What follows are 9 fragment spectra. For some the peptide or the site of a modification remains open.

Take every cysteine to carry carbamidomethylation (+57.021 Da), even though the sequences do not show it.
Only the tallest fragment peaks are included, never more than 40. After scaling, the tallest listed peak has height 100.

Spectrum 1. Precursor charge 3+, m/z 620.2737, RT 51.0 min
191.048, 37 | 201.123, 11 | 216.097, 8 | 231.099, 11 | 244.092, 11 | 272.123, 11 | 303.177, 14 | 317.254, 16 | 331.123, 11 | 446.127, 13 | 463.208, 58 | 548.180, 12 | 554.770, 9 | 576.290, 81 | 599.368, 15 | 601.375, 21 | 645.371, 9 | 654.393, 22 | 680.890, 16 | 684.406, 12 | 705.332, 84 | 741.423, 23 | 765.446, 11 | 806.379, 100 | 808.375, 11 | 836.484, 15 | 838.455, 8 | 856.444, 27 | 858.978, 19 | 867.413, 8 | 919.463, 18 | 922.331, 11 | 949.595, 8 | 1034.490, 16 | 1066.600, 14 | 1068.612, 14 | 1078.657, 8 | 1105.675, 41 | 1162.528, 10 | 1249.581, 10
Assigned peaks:
303.177: y2 +QR
463.208: y3 +C
576.290: y4 +I
705.332: y5 +E
806.379: y6 +T
919.463: y7 +L
1034.490: y8 +D
1249.581: y11 +SGA
191.048: b1 +(+43.01)-M(+15.99)
922.331: b9-H2O
216.097: int TN
231.099: int TE
244.092: int GAD
331.123: int SGAD
Possible peptides:
  (+43.01)-M(+15.99)TNGFSGADLTEICQR, probability 0.99
Chemical formula: C74H119N23O29S2
Monoisotopic mass: 1857.7985 Da
Order not fixed by the main ion series: T2-F5, S6-A8, Q15-R16

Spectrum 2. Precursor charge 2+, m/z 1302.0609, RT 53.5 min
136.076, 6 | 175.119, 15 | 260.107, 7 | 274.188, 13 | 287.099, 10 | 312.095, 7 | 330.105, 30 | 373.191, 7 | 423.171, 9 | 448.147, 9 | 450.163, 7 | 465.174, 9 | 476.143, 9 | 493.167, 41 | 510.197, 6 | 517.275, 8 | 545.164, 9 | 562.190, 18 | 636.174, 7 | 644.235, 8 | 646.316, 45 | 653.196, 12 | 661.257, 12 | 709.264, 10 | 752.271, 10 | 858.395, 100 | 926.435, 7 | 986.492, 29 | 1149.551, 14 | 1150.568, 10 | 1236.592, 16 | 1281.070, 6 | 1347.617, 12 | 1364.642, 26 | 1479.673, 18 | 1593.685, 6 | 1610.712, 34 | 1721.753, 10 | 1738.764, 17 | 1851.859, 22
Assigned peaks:
175.119: y1 +R
274.188: y2 +V
517.275: y4 +NE
646.316: y5 +E
858.395: y7 +PD
986.492: y8 +K
1149.551: y9 +Y
1236.592: y10 +S
1364.642: y11 +Q
1479.673: y12 +D
1610.712: y13 +M
1738.764: y14 +Q
1851.859: y15 +L
926.435: y15^2+
330.105: b3 +(+43.01)-N(+0.98)GN
493.167: b4 +Y
653.196: b5 +C
752.271: b6 +V
1347.617: y11-NH3
1593.685: y13-NH3
1721.753: y14-NH3
312.095: b3-H2O
476.143: b4-NH3
636.174: b5-NH3
465.174: a4
260.107: int CV
373.191: int CVL
423.171: int YCV
136.076: Imm-Y
Possible peptides:
  (+43.01)-N(+0.98)GNYCVLQMDQSYKPDENEVR, probability 0.80
  (+43.01)-NGN(+0.98)YCVLQMDQSYKPDENEVR, probability 0.20

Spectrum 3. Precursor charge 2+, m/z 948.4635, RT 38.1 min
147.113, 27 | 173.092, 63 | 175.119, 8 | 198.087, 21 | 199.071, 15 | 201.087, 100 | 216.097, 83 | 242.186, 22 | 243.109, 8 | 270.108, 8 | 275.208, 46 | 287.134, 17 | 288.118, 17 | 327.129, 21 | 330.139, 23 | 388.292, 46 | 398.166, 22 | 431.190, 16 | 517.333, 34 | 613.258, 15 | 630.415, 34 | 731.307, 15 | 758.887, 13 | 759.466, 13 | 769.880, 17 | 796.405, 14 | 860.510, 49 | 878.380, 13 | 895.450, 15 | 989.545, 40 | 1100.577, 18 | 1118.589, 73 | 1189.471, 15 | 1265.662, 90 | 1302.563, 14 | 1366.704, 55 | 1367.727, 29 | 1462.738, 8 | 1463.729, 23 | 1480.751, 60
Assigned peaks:
147.113: y1 +K
275.208: y2 +K
388.292: y3 +L
517.333: y4 +E
630.415: y5 +L
759.466: y6 +E
860.510: y7 +T
989.545: y8 +E
1118.589: y9 +E
1265.662: y10 +F
1366.704: y11 +T
1480.751: y12 +N
201.087: b2 +AE
288.118: b3 +S
1100.577: y9-H2O
1462.738: y12-H2O
1463.729: y12-NH3
796.405: y13-NH3^2+
270.108: b3-H2O
398.166: b4-H2O
613.258: b6-H2O
173.092: a2
198.087: int SQ-H2O
216.097: int SQ
242.186: int LK
243.109: int QN
330.139: int SQN
431.190: int SQNT
Possible peptides:
  AESQNTFEETELELKK, probability 0.99
Chemical formula: C81H130N20O32
Monoisotopic mass: 1894.9160 Da
Order not fixed by the main ion series: A1-E2

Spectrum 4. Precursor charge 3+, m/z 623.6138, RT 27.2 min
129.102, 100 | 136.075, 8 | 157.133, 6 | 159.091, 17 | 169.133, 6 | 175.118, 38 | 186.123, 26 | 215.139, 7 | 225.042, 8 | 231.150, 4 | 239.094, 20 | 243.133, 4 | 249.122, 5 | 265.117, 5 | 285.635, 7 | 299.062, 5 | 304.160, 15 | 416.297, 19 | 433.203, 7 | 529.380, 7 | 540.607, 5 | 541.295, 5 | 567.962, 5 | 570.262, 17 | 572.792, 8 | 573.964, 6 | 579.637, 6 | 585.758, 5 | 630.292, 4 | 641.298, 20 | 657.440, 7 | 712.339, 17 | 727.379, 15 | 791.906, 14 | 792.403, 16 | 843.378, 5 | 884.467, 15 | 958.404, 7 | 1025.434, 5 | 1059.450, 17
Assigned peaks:
175.118: y1 +R
304.160: y2 +E
433.203: y3 +E
570.262: y4 +H
285.635: y4^2+
641.298: y5 +A
712.339: y6 +A
843.378: y7 +M
958.404: y8 +D
1059.450: y9 +T
Possible peptides:
  KFEEFQTDMAAHEER as its M+1 isotope, probability 0.90
Chemical formula: C80H118N22O28S
Monoisotopic mass: 1866.8207 Da
Order not fixed by the main ion series: K1-Q6

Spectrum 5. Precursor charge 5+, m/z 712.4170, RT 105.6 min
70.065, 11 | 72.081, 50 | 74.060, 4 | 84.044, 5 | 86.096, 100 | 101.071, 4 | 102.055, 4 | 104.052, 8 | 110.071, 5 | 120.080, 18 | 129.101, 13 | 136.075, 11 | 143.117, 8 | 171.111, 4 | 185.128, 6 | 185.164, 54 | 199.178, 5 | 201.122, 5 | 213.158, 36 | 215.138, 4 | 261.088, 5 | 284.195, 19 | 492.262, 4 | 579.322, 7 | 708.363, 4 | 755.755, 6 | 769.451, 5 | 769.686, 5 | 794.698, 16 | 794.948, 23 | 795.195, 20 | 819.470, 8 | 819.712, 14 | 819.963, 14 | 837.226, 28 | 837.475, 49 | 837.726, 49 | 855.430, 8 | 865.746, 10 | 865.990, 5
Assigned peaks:
579.322: y5
708.363: y6 +E
855.430: y7 +F
492.262: y8^2+ +K
755.755: y21^3+
213.158: b2 +VL
284.195: b3 +A
185.164: a2
143.117: int AV-CO
171.111: int AV
185.128: int LA
201.122: int VT
72.081: Imm-V
74.060: Imm-T
84.044: Imm-E-H2O
86.096: Imm-L/I
102.055: Imm-E
120.080: Imm-F
136.075: Imm-Y
Possible peptides:
  VLAVTAIRENLISALEEAKKGLAAIKFEGAIYR, probability 0.60
  anything else, probability 0.40

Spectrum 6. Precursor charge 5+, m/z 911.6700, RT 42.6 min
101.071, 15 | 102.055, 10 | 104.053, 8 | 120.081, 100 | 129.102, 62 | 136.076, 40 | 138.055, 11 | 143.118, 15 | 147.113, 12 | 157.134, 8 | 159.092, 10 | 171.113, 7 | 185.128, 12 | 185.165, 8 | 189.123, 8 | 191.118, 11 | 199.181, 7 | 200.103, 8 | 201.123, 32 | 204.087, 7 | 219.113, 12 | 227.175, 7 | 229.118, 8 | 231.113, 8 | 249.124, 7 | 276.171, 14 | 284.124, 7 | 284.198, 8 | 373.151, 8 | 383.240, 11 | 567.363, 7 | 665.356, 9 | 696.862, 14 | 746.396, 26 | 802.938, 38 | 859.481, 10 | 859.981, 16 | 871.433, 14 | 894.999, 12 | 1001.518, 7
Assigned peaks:
147.113: y1 +K
1001.518: y17^2+
229.118: b2 +DL
665.356: b12^2+
129.102: y1-H2O
201.123: a2
284.198: int ALV
101.071: Imm-Q
102.055: Imm-E
120.081: Imm-F
136.076: Imm-Y
Possible peptides:
  DLGEENFKALVLIAFAQYLQQCPFEDHVKLVNEVTEFAK as its M+1 isotope, probability 0.60
  anything else, probability 0.40

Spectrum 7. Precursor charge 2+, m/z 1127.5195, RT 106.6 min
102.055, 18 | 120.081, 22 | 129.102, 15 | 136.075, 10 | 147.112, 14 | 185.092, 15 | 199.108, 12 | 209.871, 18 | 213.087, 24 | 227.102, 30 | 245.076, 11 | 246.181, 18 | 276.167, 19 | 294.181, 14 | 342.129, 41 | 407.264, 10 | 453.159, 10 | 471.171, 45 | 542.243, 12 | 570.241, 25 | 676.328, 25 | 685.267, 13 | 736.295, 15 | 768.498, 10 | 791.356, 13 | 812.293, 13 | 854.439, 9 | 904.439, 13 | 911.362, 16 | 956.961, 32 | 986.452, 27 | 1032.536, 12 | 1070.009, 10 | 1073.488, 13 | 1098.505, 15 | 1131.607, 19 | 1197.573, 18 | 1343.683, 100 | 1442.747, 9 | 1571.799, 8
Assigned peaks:
147.112: y1 +K
246.181: y2 +V
676.328: y5 +WED
791.356: y6 +D
904.439: y7 +L
1032.536: y8 +K
1131.607: y9 +V
1343.683: y11 +PD
1442.747: y12 +V
1571.799: y13 +E
956.961: y16^2+ +PED
1070.009: y18^2+ +PE
213.087: b2 +DP
342.129: b3 +E
812.293: b7
911.362: b8 +V
129.102: y1-H2O
185.092: a2
199.108: int PE-CO
227.102: int PE
245.076: int ED
471.171: int EPED
570.241: int PEDEV
102.055: Imm-E
Possible peptides:
  DPEPEDEVPDVKLDWEDVK, probability 0.98
Chemical formula: C99H148N22O38
Monoisotopic mass: 2253.0325 Da
Order not fixed by the main ion series: P4-D6, P9-D10, W15-D17

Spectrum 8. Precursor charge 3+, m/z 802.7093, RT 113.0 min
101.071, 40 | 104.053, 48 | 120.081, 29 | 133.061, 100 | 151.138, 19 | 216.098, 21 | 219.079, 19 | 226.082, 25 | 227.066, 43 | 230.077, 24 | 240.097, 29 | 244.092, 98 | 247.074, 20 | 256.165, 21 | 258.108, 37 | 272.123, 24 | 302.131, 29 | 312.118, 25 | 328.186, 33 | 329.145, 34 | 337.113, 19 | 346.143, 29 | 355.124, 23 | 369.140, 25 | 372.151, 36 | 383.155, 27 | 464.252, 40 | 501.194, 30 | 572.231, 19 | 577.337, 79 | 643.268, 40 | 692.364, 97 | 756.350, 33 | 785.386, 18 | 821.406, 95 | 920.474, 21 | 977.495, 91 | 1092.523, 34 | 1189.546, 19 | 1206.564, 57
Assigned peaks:
244.092: b2 +DQ
372.151: b3 +Q
501.194: b4 +E
572.231: b5 +A
643.268: b6 +A
756.350: b7 +L
226.082: b2-H2O
227.066: b2-NH3
355.124: b3-NH3
216.098: a2
256.165: int AAL
272.123: int EAA
328.186: int LVD
329.145: int QEA
346.143: int VDM
101.071: Imm-Q
104.053: Imm-M
Possible peptides:
  DQQEAALVDMVNDGVEDLRCK as its M+1 isotope, probability 0.90
Chemical formula: C97H161N29O38S2
Monoisotopic mass: 2404.0999 Da
Order not fixed by the main ion series: D1-Q2, V8-K21

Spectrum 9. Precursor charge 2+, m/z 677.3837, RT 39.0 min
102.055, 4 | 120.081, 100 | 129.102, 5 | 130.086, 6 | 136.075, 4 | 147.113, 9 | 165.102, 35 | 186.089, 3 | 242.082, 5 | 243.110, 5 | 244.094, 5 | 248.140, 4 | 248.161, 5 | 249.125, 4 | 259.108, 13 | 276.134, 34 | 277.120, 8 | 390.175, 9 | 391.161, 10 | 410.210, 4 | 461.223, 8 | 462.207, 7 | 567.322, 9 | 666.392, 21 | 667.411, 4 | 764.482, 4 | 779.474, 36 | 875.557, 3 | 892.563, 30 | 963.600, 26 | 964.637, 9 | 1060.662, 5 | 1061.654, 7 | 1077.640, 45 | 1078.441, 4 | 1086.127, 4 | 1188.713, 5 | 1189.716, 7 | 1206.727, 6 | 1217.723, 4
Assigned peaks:
147.113: y1 +K
248.161: y2 +T
567.322: y4 +RY
666.392: y5 +V
779.474: y6 +L
892.563: y7 +L
963.600: y8 +A
1077.640: y9 +N
276.134: b2 +FQ
390.175: b3 +N
129.102: y1-H2O
130.086: y1-NH3
259.108: b2-NH3
248.140: a2
186.089: int NA
243.110: int QN
120.081: Imm-F
136.075: Imm-Y
Possible peptides:
  FQNALLVRYTK as its M+1 isotope, probability 0.90
Chemical formula: C63H101N17O16
Monoisotopic mass: 1351.7612 Da
Order not fixed by the main ion series: F1-Q2, R8-Y9

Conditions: The sample was sourced from Homo sapiens. The protease here was trypsin. Fragmentation was carried out by HCD.